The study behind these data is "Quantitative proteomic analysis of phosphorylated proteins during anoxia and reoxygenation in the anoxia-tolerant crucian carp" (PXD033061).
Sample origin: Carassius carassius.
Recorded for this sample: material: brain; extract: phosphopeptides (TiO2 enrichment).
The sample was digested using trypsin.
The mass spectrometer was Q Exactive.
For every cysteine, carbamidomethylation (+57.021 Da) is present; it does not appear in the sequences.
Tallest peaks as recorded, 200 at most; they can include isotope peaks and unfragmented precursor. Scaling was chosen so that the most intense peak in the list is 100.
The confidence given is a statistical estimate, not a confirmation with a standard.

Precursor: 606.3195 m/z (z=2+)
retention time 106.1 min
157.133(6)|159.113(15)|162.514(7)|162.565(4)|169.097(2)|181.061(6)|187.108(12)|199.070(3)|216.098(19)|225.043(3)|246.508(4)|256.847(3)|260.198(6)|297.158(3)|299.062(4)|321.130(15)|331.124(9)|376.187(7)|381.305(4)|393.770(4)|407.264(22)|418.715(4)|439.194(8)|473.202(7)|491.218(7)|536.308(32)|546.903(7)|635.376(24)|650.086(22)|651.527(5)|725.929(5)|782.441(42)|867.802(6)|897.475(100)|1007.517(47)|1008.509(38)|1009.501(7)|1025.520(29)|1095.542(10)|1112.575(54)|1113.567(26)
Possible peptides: {"VSQDFVEFLK": "99%"}
Modifications: none | Molecular formula: C57H86N12O17 | Precursor mass error: +0.9 ppm | Bonds covered: 8 of 9 | From protein: LOW QUALITY PROTEIN: rab5 GDP/GTP exchange factor-like (LOC113109929, A0A6P6Q7W7) | Position in protein: 190-199 | Order not fixed by the main ion series: L9-K10
Peak identities:
* 159.113 = a2
* 169.097 = b2-H2O
* 187.108 = b2
* 216.098 = internal-SQ
* 260.198 = y2
* 297.158 = b3-H2O
* 331.124 = internal-SQD
* 376.187 = internal-FVE
* 407.264 = y3
* 536.308 = y4
* 635.376 = y5
* 782.441 = y6
* 897.475 = y7
* 1007.517 = y8-H2O
* 1025.520 = y8
* 1095.542 = y9-NH3
* 1112.575 = y9